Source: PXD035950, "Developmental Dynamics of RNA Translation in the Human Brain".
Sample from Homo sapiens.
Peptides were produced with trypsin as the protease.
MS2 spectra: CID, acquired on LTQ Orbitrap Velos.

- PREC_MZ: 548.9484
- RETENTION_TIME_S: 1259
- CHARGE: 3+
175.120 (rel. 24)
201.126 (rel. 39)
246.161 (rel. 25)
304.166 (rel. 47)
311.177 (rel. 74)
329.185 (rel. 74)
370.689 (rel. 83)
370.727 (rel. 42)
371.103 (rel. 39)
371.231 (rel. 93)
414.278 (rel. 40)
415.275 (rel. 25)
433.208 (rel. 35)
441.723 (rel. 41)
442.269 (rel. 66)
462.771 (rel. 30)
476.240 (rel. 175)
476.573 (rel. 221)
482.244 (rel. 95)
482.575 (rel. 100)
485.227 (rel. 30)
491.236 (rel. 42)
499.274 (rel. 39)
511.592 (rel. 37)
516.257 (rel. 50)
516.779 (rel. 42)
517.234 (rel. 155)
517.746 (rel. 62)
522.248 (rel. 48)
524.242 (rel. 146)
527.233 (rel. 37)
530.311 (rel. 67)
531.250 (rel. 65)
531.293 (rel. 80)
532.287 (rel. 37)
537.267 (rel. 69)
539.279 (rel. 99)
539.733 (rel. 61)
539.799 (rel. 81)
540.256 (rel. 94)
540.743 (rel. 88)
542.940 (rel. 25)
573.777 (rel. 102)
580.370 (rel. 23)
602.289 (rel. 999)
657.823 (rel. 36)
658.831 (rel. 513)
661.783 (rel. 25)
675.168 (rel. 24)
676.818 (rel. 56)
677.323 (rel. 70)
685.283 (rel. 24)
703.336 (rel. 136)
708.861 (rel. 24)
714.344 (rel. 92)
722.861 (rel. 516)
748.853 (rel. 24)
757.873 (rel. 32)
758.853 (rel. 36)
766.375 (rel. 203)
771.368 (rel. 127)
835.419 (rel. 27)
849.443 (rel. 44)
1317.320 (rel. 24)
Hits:
1. LSQIGVENTEENRR (very strong)
Modifications: none
Chemical formula: C66H113N23O26
Theoretical neutral mass: 1643.8227 Da
Mass error: +0.4 ppm
Matched intensity: 54%
Bond coverage: 8 of 13
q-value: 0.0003
Source protein: Fructose-bisphosphate aldolase C (ALDOC, P09972)
Species: Homo sapiens
Stretches of unproven order: E7-T9, E10-R13
Fragment annotation: 175.120 y1, 201.126 b2, 311.177 b3-H2O, 329.185 b3, 442.269 b4, 482.244 y12+++, 482.575 y12+++ isotope, 524.242 y8++, 542.940 parent-H2O+++, 573.777 y9++, 602.289 y10++, 658.831 y11++, 703.336 y5, 714.344 y12-NH3++, 722.861 y12++, 757.873 y13-NH3++, 766.375 y13++